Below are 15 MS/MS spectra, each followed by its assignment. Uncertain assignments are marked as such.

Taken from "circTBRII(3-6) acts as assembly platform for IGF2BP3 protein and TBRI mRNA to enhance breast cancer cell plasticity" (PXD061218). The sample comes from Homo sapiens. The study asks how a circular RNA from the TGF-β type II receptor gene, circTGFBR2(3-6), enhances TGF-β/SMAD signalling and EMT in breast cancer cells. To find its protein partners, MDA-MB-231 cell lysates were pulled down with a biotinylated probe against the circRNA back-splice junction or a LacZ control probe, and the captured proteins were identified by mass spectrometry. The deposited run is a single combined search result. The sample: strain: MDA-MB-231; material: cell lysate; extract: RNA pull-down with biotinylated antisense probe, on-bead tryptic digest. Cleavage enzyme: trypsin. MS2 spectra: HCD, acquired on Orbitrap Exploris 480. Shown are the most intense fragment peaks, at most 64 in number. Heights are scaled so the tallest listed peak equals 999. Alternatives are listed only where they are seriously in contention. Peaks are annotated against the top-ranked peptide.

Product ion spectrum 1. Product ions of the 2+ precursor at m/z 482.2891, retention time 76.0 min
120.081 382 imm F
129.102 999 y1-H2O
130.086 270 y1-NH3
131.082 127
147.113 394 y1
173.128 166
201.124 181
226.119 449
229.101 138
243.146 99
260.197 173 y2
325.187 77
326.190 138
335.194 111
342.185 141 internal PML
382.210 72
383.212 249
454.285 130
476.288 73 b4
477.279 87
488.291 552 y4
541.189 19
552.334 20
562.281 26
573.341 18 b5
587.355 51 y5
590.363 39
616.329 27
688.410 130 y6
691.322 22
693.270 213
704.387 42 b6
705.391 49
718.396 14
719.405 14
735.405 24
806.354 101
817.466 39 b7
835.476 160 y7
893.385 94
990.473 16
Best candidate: KFTVPMLK
P(correct): 0.99
Calculated mass: 962.5623 Da
Matched intensity: 56%

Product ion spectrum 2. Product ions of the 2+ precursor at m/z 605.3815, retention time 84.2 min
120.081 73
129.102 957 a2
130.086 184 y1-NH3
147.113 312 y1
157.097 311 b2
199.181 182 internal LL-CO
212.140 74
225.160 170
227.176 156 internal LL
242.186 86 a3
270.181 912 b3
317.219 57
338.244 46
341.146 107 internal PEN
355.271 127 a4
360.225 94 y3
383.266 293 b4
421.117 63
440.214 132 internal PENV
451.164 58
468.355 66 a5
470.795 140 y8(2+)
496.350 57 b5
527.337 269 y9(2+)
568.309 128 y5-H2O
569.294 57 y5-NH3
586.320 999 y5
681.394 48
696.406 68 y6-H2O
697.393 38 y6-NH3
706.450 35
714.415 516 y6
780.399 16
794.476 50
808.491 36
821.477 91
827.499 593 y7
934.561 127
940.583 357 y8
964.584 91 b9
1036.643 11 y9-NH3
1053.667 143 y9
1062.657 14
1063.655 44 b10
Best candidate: GVLLLKPENVK
P(correct): 0.99
Calculated mass: 1208.7493 Da
Matched intensity: 89%

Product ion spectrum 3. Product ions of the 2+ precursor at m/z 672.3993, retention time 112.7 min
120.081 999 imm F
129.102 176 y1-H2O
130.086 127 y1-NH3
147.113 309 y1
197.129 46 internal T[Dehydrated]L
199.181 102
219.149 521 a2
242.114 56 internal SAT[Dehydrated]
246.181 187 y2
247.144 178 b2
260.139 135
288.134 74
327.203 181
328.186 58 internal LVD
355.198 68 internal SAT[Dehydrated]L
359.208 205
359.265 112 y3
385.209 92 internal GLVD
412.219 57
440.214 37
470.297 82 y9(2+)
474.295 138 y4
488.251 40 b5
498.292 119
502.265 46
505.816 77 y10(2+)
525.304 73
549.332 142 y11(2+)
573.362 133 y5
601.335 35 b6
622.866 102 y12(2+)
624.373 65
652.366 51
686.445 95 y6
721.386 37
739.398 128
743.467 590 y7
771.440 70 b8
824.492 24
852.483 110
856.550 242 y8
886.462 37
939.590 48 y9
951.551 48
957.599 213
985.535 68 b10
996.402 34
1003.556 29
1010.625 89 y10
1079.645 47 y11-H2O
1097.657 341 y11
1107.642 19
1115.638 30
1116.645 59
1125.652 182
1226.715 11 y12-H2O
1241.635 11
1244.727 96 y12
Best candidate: VFSAT[Dehydrated]LGLVDIVK
P(correct): 0.75
Alternative assignments: VFS[Dehydrated]ATLGLVDIVK (0.10); something unlisted (0.15)

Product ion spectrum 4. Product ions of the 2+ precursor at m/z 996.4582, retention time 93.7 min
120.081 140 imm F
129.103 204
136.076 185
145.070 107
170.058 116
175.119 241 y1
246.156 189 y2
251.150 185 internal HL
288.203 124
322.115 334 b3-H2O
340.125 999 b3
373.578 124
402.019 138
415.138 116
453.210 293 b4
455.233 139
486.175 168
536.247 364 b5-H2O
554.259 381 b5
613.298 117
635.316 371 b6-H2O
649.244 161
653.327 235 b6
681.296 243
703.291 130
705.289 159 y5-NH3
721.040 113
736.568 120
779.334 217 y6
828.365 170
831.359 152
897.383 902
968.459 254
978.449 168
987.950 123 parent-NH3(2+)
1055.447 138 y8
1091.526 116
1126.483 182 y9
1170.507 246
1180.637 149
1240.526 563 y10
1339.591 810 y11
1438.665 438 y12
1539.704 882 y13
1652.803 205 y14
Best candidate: SDHLTVVNAFEGW[Dioxidation]EEAR
P(correct): 0.85
Alternative assignments: something unlisted (0.15)
Calculated mass: 1990.9021 Da
Matched intensity: 63%

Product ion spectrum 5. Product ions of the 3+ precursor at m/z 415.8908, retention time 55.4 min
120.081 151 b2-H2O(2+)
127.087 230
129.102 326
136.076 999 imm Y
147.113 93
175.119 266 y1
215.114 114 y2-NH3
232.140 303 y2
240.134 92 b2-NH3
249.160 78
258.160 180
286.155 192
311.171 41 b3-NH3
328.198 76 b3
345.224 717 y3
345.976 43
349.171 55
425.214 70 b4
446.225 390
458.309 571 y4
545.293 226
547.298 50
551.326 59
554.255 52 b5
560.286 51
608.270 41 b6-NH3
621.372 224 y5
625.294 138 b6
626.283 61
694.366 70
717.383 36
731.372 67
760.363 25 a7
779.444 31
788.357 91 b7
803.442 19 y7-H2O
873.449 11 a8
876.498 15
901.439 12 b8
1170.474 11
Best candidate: QKAD[Dehydrated]EAYLIGR
P(correct): 0.50
Alternative assignments: QKADE[Dehydrated]AYLIGR (0.40)

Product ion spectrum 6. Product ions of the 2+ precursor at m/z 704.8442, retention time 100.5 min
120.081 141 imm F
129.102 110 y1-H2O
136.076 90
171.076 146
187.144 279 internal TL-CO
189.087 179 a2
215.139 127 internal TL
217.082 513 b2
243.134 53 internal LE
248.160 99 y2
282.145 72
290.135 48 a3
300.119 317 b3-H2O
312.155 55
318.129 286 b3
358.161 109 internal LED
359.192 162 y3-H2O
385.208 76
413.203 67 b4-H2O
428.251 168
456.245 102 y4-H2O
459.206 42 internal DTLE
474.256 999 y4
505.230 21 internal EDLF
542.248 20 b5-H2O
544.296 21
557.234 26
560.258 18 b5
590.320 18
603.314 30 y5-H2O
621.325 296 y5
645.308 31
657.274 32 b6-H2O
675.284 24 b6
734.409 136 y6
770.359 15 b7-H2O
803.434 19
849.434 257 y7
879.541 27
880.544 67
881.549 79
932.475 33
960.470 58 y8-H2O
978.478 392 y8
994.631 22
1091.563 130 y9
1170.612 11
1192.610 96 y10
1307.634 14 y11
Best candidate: TDTLEDLFPT[Formyl]TK
P(correct): 0.85
Alternative assignments: something unlisted (0.15)
Calculated mass: 1407.6769 Da
Matched intensity: 84%

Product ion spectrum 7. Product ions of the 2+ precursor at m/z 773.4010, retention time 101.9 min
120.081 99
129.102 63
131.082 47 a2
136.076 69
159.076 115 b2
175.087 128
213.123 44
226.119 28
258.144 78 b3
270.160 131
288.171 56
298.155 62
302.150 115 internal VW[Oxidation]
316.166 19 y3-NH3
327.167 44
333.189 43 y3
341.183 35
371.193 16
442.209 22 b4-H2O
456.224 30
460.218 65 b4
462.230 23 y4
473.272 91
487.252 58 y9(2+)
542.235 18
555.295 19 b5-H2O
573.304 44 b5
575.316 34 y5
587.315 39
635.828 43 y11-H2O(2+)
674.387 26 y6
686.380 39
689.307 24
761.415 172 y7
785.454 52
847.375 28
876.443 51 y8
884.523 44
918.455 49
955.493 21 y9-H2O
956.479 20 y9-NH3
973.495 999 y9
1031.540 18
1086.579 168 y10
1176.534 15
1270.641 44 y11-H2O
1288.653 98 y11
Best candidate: SAVW[Oxidation]LPDSVLEASR
P(correct): 0.90
Calculated mass: 1544.7835 Da
Matched intensity: 66%

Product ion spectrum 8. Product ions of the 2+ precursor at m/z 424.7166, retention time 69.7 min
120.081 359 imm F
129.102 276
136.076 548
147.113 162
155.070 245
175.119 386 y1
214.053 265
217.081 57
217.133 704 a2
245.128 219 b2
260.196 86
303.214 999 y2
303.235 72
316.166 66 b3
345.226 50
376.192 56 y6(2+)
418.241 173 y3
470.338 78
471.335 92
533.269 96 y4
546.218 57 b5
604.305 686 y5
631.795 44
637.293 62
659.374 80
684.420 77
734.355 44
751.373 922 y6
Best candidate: PFADDKR
P(correct): 0.99
Calculated mass: 847.4188 Da
Matched intensity: 68%

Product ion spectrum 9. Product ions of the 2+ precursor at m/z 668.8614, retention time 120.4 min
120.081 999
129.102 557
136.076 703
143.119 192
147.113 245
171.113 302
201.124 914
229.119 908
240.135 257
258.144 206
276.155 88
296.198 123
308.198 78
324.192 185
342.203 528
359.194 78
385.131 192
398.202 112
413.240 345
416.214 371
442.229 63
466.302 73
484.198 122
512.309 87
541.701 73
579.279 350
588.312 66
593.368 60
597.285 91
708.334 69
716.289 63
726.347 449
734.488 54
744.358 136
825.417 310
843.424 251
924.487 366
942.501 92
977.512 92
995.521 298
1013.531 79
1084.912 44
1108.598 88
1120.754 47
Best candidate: unidentified

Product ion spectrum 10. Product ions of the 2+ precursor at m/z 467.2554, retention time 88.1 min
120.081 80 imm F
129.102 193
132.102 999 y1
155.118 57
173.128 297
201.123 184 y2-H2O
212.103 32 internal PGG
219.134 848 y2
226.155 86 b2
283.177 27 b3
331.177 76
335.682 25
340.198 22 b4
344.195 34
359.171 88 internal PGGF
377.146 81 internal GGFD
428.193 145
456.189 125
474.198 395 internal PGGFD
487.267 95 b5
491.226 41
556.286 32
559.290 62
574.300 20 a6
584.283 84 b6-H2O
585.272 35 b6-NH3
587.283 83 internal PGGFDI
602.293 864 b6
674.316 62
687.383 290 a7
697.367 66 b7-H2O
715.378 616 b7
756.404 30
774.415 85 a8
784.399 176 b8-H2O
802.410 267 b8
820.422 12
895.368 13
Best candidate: KPGGFDISL
P(correct): 0.99
Calculated mass: 932.4967 Da
Matched intensity: 82%

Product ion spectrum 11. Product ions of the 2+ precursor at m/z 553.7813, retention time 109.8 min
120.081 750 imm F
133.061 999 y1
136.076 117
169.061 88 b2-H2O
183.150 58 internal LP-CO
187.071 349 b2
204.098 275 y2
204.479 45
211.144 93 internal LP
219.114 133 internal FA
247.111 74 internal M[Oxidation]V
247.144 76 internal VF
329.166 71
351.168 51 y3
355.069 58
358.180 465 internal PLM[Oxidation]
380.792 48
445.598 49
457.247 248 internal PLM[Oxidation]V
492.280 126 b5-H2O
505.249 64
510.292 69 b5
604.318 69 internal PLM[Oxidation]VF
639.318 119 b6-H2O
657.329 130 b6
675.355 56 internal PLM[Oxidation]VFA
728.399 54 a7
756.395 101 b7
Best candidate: EGLPLM[Oxidation]VFAN
P(correct): 0.99
Calculated mass: 1105.5478 Da
Matched intensity: 91%

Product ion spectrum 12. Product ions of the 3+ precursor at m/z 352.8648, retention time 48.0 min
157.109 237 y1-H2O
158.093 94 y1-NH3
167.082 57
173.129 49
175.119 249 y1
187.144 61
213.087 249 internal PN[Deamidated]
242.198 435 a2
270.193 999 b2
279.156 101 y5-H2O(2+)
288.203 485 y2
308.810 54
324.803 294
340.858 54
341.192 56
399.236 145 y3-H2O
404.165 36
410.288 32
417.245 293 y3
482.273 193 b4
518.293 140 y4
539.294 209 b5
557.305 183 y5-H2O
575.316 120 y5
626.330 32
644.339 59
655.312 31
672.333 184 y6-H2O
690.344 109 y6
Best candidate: RLPN[Deamidated]GTELR
P(correct): 0.99
Calculated mass: 1055.5724 Da
Matched intensity: 84%

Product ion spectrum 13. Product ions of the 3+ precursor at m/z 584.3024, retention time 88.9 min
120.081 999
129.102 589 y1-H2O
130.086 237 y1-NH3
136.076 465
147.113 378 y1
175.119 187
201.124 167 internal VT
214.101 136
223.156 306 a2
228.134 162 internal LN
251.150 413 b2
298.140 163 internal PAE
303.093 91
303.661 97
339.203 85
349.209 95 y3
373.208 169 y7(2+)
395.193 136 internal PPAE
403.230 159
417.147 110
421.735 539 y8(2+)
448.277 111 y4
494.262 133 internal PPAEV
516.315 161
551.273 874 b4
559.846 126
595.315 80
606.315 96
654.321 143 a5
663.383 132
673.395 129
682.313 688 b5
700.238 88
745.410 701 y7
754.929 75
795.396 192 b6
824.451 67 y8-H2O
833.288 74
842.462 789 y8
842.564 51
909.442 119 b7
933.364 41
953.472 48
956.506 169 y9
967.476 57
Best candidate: HIWNMLNPPAEVTTK
P(correct): 0.99
Calculated mass: 1749.8872 Da
Matched intensity: 68%

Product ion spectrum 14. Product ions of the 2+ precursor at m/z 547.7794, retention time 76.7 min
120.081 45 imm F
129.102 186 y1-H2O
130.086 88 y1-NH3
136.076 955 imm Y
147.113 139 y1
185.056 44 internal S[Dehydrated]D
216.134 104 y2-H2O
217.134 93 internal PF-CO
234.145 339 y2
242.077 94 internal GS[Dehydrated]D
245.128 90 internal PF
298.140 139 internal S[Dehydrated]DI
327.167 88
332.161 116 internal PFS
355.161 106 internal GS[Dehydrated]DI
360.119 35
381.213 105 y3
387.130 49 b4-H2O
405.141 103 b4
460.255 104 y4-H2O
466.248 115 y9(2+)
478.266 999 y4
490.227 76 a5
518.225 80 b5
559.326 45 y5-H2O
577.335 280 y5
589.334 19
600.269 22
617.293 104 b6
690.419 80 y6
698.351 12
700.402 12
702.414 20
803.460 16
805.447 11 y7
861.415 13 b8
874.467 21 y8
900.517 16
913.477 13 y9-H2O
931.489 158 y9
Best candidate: YGS[Dehydrated]DIVPFSK
P(correct): 0.85
Alternative assignments: YGSD[Dehydrated]IVPFSK (0.05)
Calculated mass: 1093.5444 Da
Matched intensity: 95%

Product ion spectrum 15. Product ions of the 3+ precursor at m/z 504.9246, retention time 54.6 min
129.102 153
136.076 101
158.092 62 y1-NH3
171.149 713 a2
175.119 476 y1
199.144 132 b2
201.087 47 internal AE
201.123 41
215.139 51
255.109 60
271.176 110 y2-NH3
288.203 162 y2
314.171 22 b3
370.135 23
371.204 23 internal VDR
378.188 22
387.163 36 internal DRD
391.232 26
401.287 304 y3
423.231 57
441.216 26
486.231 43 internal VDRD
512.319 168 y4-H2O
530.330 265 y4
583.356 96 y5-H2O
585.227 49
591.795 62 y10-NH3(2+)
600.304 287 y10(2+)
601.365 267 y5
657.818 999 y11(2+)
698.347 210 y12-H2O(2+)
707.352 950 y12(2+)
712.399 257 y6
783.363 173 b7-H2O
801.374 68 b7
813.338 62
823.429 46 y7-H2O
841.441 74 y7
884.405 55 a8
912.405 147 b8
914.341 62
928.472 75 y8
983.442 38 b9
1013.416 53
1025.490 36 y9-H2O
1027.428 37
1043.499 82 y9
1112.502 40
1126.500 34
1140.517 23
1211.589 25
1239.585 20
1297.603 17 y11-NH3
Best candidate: VVDRDSEE[Dehydrated]AEIIR
P(correct): 0.85
Alternative assignments: something unlisted (0.15)
Calculated mass: 1511.7580 Da
Matched intensity: 87%